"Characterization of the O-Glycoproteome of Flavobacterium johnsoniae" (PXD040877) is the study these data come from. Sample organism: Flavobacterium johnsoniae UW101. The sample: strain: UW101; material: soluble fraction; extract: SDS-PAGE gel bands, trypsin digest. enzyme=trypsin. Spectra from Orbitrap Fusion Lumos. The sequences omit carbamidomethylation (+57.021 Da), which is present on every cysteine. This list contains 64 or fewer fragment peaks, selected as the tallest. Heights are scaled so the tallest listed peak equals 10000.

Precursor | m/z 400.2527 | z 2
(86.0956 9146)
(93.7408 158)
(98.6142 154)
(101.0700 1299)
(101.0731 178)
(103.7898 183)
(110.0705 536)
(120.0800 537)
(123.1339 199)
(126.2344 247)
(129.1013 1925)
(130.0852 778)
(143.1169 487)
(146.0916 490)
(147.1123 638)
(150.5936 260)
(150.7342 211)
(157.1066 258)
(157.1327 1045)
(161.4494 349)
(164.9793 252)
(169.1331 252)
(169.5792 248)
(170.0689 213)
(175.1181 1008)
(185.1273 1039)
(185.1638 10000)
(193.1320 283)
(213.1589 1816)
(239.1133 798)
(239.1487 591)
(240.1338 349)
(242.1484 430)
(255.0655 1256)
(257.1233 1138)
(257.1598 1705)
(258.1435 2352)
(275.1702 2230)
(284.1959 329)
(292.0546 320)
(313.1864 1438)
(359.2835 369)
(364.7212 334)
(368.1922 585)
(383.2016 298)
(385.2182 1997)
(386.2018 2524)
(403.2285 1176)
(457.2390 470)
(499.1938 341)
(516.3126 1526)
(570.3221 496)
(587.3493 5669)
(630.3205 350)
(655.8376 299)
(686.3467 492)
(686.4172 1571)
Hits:
#1 LVALQQK, 0.99
Elemental formula: C36H66N10O10 | Monoisotopic mass: 798.4963 Da | Error: -6.9 ppm | Matched intensity: 80% | Backbone bonds with an ion: 6 of 6 | Protein: 2TM domain-containing protein (Fjoh_1469, A5FJX3) | Location: 91-97 | Organism: Flavobacterium johnsoniae | Residues whose order the peaks leave open: none
Fragment annotation: 147.11 is y1, 275.17 is y2, 403.23 is y3, 516.31 is y4, 587.35 is y5, 686.42 is y6, 213.16 is b2, 284.20 is b3, 129.10 is y1-H2O, 130.09 is y1-NH3, 257.16 is y2-H2O, 258.14 is y2-NH3, 385.22 is y3-H2O, 386.20 is y3-NH3, 570.32 is y5-NH3, 185.16 is a2, 157.13 is internal AL-CO, 185.13 is internal AL, 242.15 is internal LQ, 257.12 is internal QQ, 313.19 is internal ALQ, 86.10 is imm(L/I), 101.07 is imm(Q)